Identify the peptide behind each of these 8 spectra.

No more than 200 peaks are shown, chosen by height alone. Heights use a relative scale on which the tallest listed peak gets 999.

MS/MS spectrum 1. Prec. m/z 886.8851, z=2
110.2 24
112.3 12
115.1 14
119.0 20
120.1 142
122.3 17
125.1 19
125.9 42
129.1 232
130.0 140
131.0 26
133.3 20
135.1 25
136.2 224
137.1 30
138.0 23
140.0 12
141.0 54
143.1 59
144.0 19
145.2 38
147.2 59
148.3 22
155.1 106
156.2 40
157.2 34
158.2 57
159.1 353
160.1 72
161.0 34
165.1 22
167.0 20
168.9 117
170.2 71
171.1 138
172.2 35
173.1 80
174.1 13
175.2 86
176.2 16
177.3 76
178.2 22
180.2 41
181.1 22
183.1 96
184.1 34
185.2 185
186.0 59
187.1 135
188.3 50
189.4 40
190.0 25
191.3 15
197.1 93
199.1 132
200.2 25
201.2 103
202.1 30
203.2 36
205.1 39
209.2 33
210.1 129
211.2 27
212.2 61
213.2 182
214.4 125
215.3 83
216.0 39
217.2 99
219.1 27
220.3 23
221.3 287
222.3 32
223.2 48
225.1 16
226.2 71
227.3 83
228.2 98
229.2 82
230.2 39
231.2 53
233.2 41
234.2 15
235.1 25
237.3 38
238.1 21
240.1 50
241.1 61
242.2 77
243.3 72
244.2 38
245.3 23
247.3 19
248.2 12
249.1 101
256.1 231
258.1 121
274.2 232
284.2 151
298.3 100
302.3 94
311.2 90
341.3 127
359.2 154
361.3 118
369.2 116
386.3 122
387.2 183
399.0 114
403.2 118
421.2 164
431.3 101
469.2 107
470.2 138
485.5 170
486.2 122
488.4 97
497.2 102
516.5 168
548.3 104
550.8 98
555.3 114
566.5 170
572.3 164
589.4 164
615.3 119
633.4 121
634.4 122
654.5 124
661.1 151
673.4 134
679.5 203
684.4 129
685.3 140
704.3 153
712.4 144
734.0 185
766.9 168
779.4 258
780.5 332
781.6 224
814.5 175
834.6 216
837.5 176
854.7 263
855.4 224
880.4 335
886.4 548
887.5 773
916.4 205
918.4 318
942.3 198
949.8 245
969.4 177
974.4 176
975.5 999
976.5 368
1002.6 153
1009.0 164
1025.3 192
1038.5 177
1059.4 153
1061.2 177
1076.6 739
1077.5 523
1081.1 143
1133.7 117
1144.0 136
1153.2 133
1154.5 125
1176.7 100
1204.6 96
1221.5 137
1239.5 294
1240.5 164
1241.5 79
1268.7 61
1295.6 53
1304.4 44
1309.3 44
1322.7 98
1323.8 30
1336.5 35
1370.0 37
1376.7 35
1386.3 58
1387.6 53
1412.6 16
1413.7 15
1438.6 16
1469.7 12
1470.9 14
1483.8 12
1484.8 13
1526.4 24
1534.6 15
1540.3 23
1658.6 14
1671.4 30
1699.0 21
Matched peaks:
136.2	imm(Y)
175.2	y1
256.1	b3-H2O
274.2	b3
359.2	a4
361.3	y2
369.2	b4-H2O
387.2	b4
488.4	y7^2
589.4	y3
704.3	y4
780.5	b7-H2O
855.4	b8
918.4	y6
975.5	y7
976.5	y7 M+1
1076.6	y8
1077.5	y8 M+1
1239.5	y9
1240.5	y9 M+1
1412.6	b12
1413.7	b12 M+1
Likeliest peptide: GTDIM[+15.9949]YTGTLDC[+125.0477]WR - 90%

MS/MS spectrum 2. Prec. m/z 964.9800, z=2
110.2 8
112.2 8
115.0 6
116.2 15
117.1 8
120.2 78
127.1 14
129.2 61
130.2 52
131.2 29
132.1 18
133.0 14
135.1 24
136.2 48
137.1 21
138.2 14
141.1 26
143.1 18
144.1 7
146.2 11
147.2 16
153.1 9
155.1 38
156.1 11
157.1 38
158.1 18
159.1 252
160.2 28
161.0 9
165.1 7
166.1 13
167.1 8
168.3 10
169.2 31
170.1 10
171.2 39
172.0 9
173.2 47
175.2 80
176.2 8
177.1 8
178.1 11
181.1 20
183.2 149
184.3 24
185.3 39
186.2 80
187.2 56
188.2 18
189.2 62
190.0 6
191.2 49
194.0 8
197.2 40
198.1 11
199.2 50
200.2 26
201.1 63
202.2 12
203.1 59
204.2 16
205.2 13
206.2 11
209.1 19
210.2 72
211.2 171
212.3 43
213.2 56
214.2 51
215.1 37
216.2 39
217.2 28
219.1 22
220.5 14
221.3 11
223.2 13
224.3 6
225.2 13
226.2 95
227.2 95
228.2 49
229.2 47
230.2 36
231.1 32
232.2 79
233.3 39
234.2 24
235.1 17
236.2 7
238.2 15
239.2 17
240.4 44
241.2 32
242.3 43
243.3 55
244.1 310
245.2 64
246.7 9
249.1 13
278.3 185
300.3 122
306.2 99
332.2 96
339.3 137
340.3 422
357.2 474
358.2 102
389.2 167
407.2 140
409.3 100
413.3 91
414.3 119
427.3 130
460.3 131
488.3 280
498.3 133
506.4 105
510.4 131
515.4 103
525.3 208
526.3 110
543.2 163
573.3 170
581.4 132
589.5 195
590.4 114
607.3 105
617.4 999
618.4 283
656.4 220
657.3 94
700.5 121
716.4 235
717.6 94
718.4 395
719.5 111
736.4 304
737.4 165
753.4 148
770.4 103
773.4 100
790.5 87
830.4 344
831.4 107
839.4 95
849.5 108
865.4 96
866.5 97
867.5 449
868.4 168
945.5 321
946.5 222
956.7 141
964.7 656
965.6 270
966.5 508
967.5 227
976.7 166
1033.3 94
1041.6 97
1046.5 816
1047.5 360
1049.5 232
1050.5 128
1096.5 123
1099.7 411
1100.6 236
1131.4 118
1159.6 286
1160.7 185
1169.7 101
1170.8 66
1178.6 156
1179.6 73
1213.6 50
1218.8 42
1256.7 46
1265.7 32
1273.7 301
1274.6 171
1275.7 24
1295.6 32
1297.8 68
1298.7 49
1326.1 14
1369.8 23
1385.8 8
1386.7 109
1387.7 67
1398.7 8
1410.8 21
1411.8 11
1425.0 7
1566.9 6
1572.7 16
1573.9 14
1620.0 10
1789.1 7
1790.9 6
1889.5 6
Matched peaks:
157.1	y1-H2O
159.1	imm(W)
175.2	y1
216.2	a2
226.2	b2-H2O
227.2	b2-NH3
232.2	y2
244.1	b2
339.3	b3-H2O
340.3	b3-NH3
357.2	b3
358.2	b3 M+1
460.3	y3
525.3	b4-H2O
543.2	b4
573.3	y4
656.4	b5
657.3	b5 M+1
753.4	b6-NH3
770.4	b6
773.4	y6
830.4	y7
831.4	y7 M+1
865.4	b7-H2O
866.5	b7-NH3
945.5	y8
946.5	y8 M+1
1046.5	y9
1047.5	y9 M+1
1099.7	b9
1100.6	b9 M+1
1159.6	y10
1160.7	y10 M+1
1256.7	y11-NH3
1273.7	y11
1274.6	y11 M+1
1369.8	y12-NH3
1386.7	y12
1387.7	y12 M+1
Likeliest peptide: ENLWLNLTDGSILC[+125.0477]GR - 90%

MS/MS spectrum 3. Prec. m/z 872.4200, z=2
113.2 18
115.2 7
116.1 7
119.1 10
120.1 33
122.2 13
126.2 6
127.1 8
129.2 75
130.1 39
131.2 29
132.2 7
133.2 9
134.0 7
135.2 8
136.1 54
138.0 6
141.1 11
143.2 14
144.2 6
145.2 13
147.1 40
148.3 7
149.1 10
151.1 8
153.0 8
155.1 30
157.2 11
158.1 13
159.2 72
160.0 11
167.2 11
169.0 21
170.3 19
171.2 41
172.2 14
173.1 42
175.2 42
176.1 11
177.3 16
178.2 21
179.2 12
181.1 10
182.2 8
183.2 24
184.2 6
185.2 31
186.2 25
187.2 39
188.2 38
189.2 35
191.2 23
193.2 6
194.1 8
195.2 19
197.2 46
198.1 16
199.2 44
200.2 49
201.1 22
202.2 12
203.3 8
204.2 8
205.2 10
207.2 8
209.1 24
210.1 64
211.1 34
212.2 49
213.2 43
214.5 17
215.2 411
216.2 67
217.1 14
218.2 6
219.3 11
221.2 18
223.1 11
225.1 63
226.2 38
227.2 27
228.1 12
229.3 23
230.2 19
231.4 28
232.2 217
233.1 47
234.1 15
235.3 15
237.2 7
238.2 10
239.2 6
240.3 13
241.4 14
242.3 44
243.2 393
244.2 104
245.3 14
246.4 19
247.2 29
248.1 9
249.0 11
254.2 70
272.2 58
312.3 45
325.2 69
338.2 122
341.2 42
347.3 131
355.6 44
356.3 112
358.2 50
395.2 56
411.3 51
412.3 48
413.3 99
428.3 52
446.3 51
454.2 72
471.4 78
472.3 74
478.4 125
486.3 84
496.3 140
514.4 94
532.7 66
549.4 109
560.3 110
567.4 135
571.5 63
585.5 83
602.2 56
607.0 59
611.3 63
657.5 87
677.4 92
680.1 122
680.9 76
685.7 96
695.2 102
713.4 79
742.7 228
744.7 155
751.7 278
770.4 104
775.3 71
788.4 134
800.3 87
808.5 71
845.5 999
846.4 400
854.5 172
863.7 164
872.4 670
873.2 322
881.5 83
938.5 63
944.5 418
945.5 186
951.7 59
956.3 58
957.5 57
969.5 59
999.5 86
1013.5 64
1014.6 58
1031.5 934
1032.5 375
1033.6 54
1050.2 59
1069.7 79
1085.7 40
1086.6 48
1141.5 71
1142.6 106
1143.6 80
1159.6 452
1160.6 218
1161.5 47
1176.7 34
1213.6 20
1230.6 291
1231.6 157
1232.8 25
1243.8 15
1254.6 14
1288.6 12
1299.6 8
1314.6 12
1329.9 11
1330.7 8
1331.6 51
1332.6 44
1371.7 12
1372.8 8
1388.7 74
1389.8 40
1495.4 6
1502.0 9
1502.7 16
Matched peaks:
175.2	y1
215.2	a2
225.1	b2-H2O
232.2	y2
243.2	b2
338.2	b3-H2O
347.3	y3
356.3	b3
395.2	b4-H2O
413.3	b4
428.3	y4-H2O
446.3	y4
486.3	a5
496.3	b5-H2O
514.4	b5
560.3	y5
567.4	b6-H2O
585.5	b6
657.5	y12-H2O^2
695.2	y13^2
713.4	b7
751.7	y14^2
770.4	y6-H2O
788.4	y6
845.5	y7
846.4	y7 M+1
863.7	parent-H2O^2
881.5	b9-H2O
938.5	b10-H2O
944.5	y8
945.5	y8 M+1
1013.5	y9-H2O
1031.5	y9
1032.5	y9 M+1
1141.5	y10-H2O
1142.6	y10-NH3
1143.6	y10-NH3 M+1
1159.6	y10
1160.6	y10 M+1
1213.6	y11-NH3
1230.6	y11
1231.6	y11 M+1
1331.6	y12
1332.6	y12 M+1
1388.7	y13
1389.8	y13 M+1
Likeliest peptide: EILGTAQSVGC[+125.0477]NVDGR - 90%

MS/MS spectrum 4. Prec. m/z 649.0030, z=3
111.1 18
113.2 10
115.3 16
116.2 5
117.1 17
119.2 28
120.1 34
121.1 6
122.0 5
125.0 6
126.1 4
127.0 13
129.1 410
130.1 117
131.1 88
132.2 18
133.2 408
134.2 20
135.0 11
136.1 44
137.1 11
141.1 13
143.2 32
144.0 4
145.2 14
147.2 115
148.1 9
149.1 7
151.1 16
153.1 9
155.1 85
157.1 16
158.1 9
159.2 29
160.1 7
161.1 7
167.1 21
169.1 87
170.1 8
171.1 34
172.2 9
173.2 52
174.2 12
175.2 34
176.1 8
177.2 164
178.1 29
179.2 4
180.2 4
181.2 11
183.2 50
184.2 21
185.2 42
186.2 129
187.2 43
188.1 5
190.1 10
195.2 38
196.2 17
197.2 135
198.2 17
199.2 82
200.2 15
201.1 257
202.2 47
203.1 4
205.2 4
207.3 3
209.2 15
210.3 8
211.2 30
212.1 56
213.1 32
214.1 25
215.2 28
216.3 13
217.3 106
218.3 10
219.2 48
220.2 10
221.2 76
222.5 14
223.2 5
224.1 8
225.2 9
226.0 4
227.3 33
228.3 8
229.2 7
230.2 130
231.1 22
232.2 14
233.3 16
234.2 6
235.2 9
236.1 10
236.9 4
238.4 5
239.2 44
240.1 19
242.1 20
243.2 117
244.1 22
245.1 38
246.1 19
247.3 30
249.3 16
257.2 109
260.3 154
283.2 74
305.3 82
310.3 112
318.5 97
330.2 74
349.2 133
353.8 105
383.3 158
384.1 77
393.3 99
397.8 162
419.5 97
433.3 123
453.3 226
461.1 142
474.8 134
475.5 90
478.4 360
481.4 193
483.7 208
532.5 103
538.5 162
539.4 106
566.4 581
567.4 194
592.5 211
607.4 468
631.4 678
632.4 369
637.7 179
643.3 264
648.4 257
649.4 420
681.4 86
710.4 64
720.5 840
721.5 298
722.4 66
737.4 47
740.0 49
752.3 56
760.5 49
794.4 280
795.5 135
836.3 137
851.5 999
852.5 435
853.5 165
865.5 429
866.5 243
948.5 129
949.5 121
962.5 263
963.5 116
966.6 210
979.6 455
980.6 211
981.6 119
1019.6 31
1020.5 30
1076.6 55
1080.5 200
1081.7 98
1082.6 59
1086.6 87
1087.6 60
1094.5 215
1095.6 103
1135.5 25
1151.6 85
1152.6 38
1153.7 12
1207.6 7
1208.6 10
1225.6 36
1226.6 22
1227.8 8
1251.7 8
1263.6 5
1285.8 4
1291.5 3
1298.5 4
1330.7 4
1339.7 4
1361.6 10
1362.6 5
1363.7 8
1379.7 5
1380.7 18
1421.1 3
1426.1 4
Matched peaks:
147.2	y1
227.3	b5^2
239.2	b3-H2O
257.2	b3
260.3	y2
397.8	b7^2
433.3	b8^2
453.3	b5
474.8	b9-H2O^2
478.4	y4
481.4	y8-H2O^2
483.7	b9^2
566.4	b6
567.4	b6 M+1
607.4	y5
643.3	parent-H2O^3
720.5	y6
721.5	y6 M+1
794.4	b7
795.5	b7 M+1
851.5	y7
852.5	y7 M+1
865.5	b8
866.5	b8 M+1
962.5	y8-NH3
963.5	y8-NH3 M+1
966.6	b9
979.6	y8
980.6	y8 M+1
1076.6	b10-H2O
1080.5	y9
1081.7	y9 M+1
1094.5	b10
1095.6	b10 M+1
1151.6	y10
1152.6	y10 M+1
1225.6	b11
1226.6	b11 M+1
Likeliest peptide: AGKPVIC[+125.0477]ATQMLESMIK - 90%

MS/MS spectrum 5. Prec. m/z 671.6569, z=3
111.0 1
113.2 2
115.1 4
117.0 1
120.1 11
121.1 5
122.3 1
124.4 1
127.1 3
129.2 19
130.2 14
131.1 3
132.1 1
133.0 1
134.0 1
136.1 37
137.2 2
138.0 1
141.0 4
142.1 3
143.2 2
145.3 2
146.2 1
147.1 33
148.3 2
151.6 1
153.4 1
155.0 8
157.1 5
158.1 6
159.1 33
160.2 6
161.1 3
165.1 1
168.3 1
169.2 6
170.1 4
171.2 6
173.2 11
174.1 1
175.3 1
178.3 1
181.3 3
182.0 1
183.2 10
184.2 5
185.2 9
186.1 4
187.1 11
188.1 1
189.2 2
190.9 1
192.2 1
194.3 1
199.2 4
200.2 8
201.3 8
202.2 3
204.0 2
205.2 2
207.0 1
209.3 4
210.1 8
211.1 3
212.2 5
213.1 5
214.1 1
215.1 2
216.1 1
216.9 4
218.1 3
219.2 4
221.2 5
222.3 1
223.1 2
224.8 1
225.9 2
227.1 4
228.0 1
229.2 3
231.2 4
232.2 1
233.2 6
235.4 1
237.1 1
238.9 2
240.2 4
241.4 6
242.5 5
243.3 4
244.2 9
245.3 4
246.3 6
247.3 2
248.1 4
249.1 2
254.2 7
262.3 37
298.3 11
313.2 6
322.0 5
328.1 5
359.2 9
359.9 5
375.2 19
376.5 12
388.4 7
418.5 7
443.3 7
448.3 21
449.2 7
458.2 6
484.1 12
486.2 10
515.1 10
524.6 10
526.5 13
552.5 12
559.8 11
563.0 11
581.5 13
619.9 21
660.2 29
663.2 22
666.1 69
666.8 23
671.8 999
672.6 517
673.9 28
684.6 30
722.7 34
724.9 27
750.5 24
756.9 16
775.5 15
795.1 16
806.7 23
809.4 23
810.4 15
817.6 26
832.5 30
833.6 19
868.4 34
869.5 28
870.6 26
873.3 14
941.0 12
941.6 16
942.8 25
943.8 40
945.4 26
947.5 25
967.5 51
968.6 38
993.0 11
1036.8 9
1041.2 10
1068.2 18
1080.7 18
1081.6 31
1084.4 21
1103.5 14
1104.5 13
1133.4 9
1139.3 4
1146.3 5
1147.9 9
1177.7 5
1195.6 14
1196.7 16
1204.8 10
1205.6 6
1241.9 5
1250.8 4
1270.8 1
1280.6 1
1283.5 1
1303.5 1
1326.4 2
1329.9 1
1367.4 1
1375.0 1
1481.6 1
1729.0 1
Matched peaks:
129.2	y1-H2O
136.1	imm(Y)
147.1	y1
158.1	a2
159.1	imm(W)
169.2	b2-NH3
359.2	y4^2
484.1	b9^2
515.1	b5
552.5	y8^2
666.1	parent-H2O^3
684.6	y10^2
806.7	y12^2
809.4	b7
810.4	b7 M+1
832.5	y5
833.6	y5 M+1
942.8	y15^2
945.4	y6
967.5	b9
968.6	b9 M+1
1103.5	y8
1204.8	y9
1205.6	y9 M+1
Likeliest peptide: KGTDIMYTGTLDC[+125.0477]WRK - 90%

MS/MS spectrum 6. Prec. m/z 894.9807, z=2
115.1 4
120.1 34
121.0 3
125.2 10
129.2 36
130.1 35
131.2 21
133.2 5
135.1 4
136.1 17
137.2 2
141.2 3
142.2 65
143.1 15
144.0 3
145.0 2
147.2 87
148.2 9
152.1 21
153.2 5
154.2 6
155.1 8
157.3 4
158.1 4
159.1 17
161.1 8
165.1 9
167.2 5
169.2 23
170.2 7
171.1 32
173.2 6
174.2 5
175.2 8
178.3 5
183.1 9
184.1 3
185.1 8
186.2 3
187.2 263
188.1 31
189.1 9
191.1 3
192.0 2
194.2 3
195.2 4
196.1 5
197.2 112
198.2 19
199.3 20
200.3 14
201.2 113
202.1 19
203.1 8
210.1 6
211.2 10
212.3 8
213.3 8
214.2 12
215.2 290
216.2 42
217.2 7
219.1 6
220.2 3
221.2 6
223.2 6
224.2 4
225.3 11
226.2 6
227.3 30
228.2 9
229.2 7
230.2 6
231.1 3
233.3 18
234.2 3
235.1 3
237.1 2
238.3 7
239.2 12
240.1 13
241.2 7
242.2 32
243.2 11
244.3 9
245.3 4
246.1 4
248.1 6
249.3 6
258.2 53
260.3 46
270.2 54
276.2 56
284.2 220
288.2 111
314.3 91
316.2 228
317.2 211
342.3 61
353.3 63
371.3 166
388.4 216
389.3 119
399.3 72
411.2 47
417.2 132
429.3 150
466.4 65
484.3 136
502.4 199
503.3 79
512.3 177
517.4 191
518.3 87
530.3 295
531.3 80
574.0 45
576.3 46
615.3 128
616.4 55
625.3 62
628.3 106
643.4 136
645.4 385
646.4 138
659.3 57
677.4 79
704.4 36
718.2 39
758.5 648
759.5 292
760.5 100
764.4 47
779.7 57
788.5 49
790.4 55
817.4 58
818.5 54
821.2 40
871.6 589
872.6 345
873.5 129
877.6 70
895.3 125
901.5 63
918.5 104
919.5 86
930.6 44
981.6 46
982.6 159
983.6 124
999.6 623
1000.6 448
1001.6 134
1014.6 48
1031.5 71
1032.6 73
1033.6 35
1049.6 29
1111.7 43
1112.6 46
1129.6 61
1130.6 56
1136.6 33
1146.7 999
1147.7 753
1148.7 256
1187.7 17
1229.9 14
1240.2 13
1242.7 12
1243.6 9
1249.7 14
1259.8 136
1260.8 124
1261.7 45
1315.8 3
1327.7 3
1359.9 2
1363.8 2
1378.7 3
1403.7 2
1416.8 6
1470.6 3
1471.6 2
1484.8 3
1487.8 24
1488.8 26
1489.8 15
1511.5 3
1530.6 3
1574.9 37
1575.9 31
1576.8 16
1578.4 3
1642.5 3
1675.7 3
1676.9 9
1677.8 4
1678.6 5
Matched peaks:
120.1	imm(F)
129.2	y1-H2O
147.2	y1
187.2	a2
197.2	b2-H2O
215.2	b2
242.2	y2-H2O
260.3	y2
284.2	b3-H2O
317.2	y3
371.3	y4-NH3
388.4	y4
502.4	a4
512.3	b4-H2O
517.4	y5
518.3	y5 M+1
530.3	b4
531.3	b4 M+1
574.0	y10^2
615.3	a5
625.3	b5-H2O
628.3	y6-NH3
643.4	b5
645.4	y6
646.4	y6 M+1
758.5	y7
759.5	y7 M+1
790.4	b6
871.6	y8
872.6	y8 M+1
901.5	b7-NH3
918.5	b7
981.6	y9-H2O
982.6	y9-NH3
983.6	y9-NH3 M+1
999.6	y9
1000.6	y9 M+1
1014.6	b8-NH3
1031.5	b8
1129.6	y10-NH3
1146.7	y10
1147.7	y10 M+1
1259.8	y11
1260.8	y11 M+1
1487.8	y12
1488.8	y12 M+1
1574.9	y13
1575.9	y13 M+1
Likeliest peptide: ITSC[+125.0477]IFQLLQEAGIK - 90%

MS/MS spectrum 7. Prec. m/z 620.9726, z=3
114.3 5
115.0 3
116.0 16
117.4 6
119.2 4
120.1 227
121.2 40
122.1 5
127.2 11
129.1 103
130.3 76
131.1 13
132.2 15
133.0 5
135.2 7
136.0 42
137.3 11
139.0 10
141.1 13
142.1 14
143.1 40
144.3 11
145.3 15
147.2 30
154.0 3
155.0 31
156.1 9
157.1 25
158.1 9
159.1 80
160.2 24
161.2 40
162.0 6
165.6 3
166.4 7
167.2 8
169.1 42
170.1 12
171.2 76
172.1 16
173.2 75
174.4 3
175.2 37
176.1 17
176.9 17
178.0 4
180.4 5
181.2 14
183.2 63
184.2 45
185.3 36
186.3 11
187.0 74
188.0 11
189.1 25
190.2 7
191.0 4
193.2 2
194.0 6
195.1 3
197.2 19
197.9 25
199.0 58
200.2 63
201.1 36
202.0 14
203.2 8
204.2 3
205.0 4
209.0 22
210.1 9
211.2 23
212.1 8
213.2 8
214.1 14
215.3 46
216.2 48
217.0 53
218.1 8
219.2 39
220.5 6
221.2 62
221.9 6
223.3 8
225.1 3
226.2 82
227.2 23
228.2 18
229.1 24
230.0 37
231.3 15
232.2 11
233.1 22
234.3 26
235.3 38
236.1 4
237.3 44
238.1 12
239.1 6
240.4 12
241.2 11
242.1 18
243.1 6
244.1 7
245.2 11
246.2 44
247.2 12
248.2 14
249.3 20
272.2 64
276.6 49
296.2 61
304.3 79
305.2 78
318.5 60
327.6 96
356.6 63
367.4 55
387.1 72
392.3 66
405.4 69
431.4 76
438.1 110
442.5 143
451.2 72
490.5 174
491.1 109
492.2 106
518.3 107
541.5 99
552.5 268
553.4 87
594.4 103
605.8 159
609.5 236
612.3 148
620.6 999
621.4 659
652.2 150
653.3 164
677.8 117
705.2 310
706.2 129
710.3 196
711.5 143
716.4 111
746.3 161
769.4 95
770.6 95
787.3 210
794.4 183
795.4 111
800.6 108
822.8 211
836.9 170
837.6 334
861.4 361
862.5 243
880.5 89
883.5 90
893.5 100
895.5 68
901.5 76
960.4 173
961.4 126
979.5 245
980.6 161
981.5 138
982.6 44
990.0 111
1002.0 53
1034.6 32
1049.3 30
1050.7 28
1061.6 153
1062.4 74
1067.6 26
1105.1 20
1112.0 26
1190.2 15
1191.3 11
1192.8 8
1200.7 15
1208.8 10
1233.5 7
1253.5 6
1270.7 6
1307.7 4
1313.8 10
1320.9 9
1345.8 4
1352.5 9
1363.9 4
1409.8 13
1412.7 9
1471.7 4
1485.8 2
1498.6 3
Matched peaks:
120.1	imm(F)
175.2	y1
200.2	a2
211.2	b2-NH3
216.2	y4^2
276.6	b5^2
451.2	b8^2
518.3	y5
552.5	b5
553.4	b5 M+1
653.3	b6
746.3	y6
800.6	b7
861.4	y7
862.5	y7 M+1
883.5	b8-H2O
895.5	y15^2
901.5	b8
960.4	y8
961.4	y8 M+1
1061.6	y9
1062.4	y9 M+1
1208.8	y10
1412.7	b12-H2O
Likeliest peptide: ARVPQTFTVDC[+125.0477]SQAGR - 90%

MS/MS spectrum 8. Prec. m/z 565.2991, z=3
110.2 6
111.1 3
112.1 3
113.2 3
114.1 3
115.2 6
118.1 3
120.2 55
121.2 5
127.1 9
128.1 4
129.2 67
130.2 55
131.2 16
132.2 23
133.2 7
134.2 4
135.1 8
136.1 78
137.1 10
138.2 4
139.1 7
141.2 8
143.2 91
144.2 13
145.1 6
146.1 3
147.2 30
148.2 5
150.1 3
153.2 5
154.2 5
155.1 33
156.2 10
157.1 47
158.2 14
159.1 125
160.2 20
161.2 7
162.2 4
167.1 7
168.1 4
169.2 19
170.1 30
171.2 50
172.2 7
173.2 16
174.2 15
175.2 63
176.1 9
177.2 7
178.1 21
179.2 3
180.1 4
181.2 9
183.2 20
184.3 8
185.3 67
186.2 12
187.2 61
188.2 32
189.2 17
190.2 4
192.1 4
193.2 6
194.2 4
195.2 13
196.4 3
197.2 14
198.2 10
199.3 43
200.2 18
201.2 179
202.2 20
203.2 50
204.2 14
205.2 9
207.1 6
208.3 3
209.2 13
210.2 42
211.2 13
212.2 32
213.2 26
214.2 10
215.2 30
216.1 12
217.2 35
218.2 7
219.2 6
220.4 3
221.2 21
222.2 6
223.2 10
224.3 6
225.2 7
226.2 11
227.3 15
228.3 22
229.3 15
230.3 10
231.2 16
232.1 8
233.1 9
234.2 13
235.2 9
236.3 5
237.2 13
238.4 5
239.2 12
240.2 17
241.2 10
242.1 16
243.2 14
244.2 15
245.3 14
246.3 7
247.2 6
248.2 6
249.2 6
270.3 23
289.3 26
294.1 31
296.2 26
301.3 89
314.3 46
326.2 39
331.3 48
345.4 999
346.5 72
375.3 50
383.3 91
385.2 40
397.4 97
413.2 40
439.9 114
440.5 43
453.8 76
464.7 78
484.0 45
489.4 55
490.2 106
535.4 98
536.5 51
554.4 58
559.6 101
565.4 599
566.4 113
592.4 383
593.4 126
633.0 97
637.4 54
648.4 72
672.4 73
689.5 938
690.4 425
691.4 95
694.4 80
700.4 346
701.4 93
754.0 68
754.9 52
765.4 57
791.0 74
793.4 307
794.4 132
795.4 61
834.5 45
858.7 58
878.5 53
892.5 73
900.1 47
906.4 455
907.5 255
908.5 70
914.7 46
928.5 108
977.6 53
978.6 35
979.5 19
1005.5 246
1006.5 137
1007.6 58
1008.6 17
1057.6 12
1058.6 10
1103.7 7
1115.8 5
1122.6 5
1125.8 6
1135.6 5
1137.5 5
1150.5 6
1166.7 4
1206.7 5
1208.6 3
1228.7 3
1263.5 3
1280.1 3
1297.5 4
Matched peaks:
120.2	imm(F)
175.2	y1
331.3	y3
345.4	y7^2
397.4	b7^2
453.8	b8^2
535.4	y5
559.6	parent-H2O^3
592.4	y6
593.4	y6 M+1
637.4	b5
672.4	y7-NH3
689.5	y7
690.4	y7 M+1
694.4	b6
765.4	a7
791.0	y15^2
793.4	b7
794.4	b7 M+1
906.4	b8
907.5	b8 M+1
1005.5	b9
1006.5	b9 M+1
Likeliest peptide: LC[+125.0477]SAHGVLVPGGFGVR - 85%; or something unlisted - 15%

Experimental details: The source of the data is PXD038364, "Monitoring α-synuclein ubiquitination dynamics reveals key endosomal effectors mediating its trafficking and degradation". This sample is of Homo sapiens origin. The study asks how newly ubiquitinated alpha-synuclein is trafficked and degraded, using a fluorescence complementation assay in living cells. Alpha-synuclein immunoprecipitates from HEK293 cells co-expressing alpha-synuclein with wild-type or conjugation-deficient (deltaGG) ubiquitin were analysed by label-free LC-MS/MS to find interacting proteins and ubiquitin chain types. The protease used was trypsin. Fragment tolerance: 0.5 m/z.